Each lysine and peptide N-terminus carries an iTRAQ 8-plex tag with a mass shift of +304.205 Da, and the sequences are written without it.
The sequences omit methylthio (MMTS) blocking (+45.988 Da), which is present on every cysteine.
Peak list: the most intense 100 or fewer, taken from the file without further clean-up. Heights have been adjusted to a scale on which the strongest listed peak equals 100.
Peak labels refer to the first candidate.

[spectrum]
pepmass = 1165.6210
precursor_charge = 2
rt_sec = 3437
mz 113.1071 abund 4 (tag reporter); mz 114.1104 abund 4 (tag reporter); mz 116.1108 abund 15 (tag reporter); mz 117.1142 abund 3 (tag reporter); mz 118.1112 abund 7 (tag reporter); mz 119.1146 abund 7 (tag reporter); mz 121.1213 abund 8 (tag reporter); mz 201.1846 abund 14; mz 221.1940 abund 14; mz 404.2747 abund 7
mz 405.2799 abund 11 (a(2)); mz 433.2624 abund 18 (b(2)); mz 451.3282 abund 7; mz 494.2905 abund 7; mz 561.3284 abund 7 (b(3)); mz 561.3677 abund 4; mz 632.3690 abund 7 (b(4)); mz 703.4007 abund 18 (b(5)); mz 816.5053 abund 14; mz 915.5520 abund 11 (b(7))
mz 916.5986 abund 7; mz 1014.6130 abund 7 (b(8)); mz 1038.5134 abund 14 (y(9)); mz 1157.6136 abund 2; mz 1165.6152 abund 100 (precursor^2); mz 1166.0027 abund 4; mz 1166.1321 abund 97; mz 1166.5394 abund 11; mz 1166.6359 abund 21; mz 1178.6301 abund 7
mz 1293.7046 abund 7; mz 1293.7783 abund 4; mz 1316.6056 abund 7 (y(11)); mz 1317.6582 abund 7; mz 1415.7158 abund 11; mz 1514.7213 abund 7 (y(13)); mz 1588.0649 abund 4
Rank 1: GAQAAIVVYDITNTDTFAR, probability 90%
Mods: only the fixed ones; Elemental formula: C96[13C]7H164N27[15N]O33; Precursor mass error: +2.3 ppm; Matched intensity: 51%; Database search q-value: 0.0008; Observed mass: 2329.227 Da; Order not fixed by the main ion series: G1-A2, Y9-D10, I11-R19

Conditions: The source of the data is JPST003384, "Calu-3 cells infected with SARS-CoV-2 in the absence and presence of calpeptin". The biological material was derived from Homo sapiens. Conditions of this sample: strain: Calu-3; material: cells. Proteins were digested with trypsin. Mass spectrometer: TripleTOF 5600.